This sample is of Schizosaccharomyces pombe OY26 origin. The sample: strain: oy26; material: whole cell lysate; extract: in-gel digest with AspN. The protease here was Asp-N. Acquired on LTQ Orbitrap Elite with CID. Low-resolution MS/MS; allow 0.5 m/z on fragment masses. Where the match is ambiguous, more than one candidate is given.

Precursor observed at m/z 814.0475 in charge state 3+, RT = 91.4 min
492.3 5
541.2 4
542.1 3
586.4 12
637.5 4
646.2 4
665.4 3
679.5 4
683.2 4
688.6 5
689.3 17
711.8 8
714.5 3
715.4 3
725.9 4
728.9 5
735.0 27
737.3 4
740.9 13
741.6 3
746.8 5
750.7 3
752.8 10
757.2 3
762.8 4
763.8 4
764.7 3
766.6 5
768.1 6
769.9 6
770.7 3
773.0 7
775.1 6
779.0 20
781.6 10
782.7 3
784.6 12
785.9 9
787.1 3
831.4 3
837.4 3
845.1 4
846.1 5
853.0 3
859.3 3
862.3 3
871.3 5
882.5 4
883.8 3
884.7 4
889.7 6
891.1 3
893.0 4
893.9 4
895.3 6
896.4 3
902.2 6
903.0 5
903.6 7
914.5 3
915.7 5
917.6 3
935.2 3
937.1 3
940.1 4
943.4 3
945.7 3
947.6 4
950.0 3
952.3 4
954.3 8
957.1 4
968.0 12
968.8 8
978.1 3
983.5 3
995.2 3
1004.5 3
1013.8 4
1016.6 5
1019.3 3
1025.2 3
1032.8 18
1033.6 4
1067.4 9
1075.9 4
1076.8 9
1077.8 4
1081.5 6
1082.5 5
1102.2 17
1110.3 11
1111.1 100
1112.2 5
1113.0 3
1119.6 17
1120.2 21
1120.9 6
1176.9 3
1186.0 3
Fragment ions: 1081.5 b9; 781.6 b13(2+); 968.0 b16(2+); 1032.8 b17(2+); 1119.6 b19(2+); 784.6 b20(3+); 1082.5 b9+i
Likeliest peptide: DTIIHWEGEPINREDEESSLA - very strong, 99%
Modified residues: none | Intensity explained: 12% | Peptide ends: one end was not made by the enzyme